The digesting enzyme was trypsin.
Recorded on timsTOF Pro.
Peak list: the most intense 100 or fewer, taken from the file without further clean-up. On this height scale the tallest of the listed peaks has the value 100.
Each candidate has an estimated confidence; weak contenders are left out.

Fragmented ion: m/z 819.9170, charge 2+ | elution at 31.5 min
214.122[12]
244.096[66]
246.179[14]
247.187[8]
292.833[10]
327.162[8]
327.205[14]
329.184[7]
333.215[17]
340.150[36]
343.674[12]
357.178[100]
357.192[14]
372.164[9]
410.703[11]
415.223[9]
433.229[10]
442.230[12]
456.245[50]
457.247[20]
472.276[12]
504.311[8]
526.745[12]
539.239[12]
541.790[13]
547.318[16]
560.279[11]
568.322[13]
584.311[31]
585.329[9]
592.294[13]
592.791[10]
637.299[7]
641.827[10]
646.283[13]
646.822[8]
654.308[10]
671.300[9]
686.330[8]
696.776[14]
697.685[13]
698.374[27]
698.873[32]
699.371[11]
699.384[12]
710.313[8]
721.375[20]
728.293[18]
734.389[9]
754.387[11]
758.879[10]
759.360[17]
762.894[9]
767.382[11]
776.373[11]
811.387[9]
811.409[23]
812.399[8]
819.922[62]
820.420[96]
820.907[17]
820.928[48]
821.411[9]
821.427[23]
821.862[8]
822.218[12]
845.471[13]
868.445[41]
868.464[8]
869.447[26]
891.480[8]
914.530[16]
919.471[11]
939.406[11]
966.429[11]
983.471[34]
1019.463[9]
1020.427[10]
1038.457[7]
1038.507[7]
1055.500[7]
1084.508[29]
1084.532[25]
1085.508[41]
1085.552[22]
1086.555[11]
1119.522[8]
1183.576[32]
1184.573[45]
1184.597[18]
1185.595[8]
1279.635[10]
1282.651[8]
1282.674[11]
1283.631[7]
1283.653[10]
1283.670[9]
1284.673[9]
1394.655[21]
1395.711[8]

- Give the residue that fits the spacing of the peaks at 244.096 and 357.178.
  The gap is 113.082, which matches leucine or isoleucine (L/I), residue mass 113.084.

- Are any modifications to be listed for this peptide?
  No, none to report.

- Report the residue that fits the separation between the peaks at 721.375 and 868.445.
  The peaks are 147.070 apart, matching phenylalanine (F) with residue mass 147.068.

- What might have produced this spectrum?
  NEIVVTDFHNHSVK
Probability correct: 0.99

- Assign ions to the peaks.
  b2 244.10; y2 246.18; a3 329.18; y3 333.22; b3-NH3 340.15; b3 357.18; b4 456.25; b4 13C 457.25; y5 584.31; y10 2+ 592.29; y10 2+ 13C 592.79; y11 2+ 641.83; y12 2+ 698.37; y12 2+ 13C 698.87; y12 2+ 13C2 699.37; y6 721.38; y13-NH3 2+ 754.39; y13 2+ 762.89; p-NH3 2+ 811.41; y7 868.45; y7 13C 869.45; y8-NH3 966.43; y8 983.47; b9-NH3 1038.51; b9 1055.50; y9 1084.51; y10 1183.58; y10 13C 1184.57; y11 1282.65; y11 13C 1283.65; y12 1395.71

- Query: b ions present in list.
  b2, b3, b4 and b9.

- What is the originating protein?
  Tripartite motif-containing protein 3 (TRIM3, O75382), residues 634 to 647.

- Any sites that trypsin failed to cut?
  It has none.

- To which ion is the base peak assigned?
  mz=357.178; ion=b3; description=the first 3 residues (NEI), charge 1+